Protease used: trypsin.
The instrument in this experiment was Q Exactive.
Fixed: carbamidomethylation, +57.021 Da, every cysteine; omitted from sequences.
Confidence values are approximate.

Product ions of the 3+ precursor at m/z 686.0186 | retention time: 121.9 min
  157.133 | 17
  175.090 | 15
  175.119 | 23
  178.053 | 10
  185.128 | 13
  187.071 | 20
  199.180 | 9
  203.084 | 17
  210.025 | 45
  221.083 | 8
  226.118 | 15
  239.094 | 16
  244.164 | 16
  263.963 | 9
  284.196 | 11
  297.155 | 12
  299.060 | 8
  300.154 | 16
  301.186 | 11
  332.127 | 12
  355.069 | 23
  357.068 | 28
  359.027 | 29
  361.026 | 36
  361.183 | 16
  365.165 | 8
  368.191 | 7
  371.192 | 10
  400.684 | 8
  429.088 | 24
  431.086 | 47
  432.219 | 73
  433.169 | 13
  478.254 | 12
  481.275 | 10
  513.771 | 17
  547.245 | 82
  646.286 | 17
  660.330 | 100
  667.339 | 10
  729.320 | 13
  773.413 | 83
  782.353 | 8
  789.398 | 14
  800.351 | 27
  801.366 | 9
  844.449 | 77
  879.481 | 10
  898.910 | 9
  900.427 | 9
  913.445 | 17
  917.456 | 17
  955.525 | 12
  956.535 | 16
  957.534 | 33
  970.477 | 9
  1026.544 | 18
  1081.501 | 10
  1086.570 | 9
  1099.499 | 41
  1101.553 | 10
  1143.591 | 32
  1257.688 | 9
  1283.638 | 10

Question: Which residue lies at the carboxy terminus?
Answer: Arginine, symbol R.

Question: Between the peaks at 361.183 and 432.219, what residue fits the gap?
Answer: The peaks are 71.036 apart, matching alanine (A) with residue mass 71.037.

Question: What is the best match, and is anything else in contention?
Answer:
* MAETPQAALGELALLDAGER, 99%

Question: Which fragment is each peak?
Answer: y6 660.330, y7 773.413, y5 547.245, y8 844.449, y4 432.219, b11 1099.499, y9 957.534, y11 1143.591, b8 800.351, y1 175.119, GE internal 187.071, AL-CO internal 157.133, b9 913.445, b2 203.084, y3 361.183, LGE internal 300.154, PQ internal 226.118, a2 175.090, b4 433.169, b7 729.320, AL internal 185.128, b3 332.127, PQA internal 297.155, PQAAL internal 481.275, b13 1283.638, b11-H2O 1081.501, ALGE internal 371.192, y10 1086.570, b8-H2O 782.353, PQAA internal 368.191

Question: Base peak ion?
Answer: At m/z 660.330: y6, corresponding to the last 6 residues (LDAGER), charge 1+.